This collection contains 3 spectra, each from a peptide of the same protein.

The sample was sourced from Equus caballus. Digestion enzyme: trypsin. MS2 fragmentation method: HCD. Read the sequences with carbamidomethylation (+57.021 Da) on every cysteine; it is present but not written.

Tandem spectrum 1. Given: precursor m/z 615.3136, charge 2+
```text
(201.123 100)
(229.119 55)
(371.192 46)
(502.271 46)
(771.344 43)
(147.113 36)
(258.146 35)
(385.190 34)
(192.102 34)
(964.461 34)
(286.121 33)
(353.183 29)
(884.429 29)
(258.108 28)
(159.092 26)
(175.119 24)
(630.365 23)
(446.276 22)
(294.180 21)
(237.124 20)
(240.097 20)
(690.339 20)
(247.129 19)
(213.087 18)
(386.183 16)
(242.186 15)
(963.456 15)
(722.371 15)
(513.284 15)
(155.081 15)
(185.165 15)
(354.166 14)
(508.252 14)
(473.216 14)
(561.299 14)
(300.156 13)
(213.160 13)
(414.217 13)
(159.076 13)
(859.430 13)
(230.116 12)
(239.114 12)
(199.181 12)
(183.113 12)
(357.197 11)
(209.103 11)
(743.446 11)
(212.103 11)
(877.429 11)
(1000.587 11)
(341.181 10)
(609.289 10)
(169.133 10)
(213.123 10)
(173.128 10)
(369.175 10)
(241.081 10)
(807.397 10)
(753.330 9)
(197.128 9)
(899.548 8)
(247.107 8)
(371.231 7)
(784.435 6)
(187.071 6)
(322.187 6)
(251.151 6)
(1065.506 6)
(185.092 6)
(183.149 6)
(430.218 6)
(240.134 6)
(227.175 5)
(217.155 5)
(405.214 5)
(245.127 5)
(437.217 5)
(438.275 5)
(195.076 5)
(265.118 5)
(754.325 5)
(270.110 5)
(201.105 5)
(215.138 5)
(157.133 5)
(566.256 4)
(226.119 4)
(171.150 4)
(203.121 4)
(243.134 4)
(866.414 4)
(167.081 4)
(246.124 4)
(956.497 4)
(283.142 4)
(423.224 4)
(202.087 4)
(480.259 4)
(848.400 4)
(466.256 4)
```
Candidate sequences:
1. ADIAHLADEFK - near certain
Annotated peaks: 147.113 = y1+, 159.076 = a2+, 187.071 = b2+, 294.180 = y2+, 300.156 = b3+, 353.183 = b4-H2O+, 371.192 = b4+, 405.214 = y3-H2O+, 423.224 = y3+, 430.218 = y7++, 480.259 = a5+, 508.252 = b5+, 609.289 = y5+, 722.371 = y6+, 807.397 = b8+, 859.430 = y7+, 1065.506 = b10-H2O+

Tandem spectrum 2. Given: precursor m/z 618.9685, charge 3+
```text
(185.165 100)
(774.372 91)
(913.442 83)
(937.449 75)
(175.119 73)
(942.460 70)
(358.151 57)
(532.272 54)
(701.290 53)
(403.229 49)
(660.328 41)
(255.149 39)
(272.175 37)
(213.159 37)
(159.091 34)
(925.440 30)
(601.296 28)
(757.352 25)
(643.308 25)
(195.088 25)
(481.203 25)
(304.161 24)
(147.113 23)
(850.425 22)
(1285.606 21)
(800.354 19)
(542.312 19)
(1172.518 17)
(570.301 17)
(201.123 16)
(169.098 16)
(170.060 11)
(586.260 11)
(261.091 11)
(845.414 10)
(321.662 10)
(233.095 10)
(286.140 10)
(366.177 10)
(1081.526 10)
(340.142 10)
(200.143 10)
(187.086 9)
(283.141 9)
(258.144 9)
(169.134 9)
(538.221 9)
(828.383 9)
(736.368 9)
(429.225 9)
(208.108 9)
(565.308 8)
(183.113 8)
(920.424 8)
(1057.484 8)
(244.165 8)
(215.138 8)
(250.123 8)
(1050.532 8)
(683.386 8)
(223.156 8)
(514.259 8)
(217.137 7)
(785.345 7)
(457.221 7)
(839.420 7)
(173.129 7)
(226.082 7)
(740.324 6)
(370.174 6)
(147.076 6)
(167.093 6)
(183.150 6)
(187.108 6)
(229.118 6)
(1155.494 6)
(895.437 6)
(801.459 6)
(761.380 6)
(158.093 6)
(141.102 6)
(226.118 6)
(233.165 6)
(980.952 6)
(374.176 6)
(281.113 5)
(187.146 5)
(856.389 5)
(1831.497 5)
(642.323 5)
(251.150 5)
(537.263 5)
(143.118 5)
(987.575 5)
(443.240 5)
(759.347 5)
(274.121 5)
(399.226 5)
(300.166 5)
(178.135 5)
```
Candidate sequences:
1. IVYGHLDDPANQEVER - near certain
Annotated peaks: 141.102 = int PA-CO, 158.093 = y1-NH3+, 167.093 = int GH-CO, 169.098 = int PA, 175.119 = y1+, 185.165 = a2+, 195.088 = int GH, 201.123 = int LD-CO, 213.159 = b2+, 223.156 = int HL-CO, 229.118 = int LD, 251.150 = int HL, 283.141 = int PAN, 304.161 = y2+, 321.662 = y5-H2O++, 358.151 = int YGH, 366.177 = int HLD, 403.229 = y3+, 457.221 = b8++, 481.203 = int HLDD, 514.259 = y4-H2O+, 532.272 = y4+, 542.312 = a5+, 570.301 = b5+, 642.323 = y5-H2O+, 643.308 = y11++, 660.328 = y5+, 683.386 = b6+, 757.352 = y6-NH3+, 774.372 = y6+, 828.383 = y7-NH3+, 845.414 = y7+, 895.437 = b8-H2O+, 913.442 = b8+, 925.440 = y8-NH3+, 942.460 = y8+, 1057.484 = y9+, 1081.526 = b10+, 1155.494 = y10-NH3+, 1172.518 = y10+, 1285.606 = y11+

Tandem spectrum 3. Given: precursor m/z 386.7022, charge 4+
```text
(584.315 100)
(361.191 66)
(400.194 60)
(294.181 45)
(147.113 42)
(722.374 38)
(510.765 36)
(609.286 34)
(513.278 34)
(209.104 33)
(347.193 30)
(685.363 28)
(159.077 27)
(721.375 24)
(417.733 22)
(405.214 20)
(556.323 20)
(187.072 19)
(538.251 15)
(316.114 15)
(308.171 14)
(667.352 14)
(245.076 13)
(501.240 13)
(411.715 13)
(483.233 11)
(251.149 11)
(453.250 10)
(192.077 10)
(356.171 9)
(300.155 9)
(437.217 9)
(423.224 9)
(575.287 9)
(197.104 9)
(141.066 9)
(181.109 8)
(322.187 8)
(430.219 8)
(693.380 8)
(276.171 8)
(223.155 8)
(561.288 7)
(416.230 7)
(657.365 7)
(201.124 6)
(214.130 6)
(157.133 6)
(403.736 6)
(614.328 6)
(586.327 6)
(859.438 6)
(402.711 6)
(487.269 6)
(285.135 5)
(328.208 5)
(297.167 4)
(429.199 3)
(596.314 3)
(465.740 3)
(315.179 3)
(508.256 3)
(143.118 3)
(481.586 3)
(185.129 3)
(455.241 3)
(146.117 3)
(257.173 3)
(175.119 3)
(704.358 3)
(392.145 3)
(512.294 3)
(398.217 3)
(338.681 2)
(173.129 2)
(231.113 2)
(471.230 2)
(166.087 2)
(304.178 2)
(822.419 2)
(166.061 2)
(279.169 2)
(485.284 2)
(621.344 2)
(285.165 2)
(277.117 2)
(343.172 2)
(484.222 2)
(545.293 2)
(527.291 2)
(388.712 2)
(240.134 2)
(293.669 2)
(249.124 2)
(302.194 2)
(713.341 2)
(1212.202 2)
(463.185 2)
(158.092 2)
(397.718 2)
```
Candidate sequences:
1. TGRADIAHLADEFK - near certain
Annotated peaks: 141.066 = b2-H2O+, 147.113 = y1+, 158.092 = b3++, 159.077 = b2+, 276.171 = y2-H2O+, 285.165 = int GRA, 294.181 = y2+, 297.167 = b3-H2O+, 300.155 = int ADI, 315.179 = b3+, 316.114 = int ADE, 322.187 = int IAH, 343.172 = int RAD, 392.145 = int DEF, 400.194 = int GRAD, 402.711 = b8-H2O++, 405.214 = y3-H2O+, 411.715 = b8++, 423.224 = y3+, 429.199 = int LADE, 430.219 = y7++, 437.217 = int DIAH, 463.185 = int ADEF, 465.740 = y8++, 481.586 = y13+++, 483.233 = b5-H2O+, 501.240 = b5+, 513.278 = y9-H2O++, 538.251 = y4+, 561.288 = b11++, 596.314 = b6-H2O+, 609.286 = y5+, 614.328 = b6+, 657.365 = a7+, 667.352 = b7-H2O+, 685.363 = b7+, 704.358 = y6-H2O+, 722.374 = y6+, 822.419 = b8+, 859.438 = y7+

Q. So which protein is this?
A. Aconitate hydratase, mitochondrial (ACO2, A0A9L0RDF4).

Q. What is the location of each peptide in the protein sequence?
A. IVYGHLDDPANQEVER (100-115), TGRADIAHLADEFK (341-354), ADIAHLADEFK (344-354).

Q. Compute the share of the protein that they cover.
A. 30 of 812 residues covered (4%).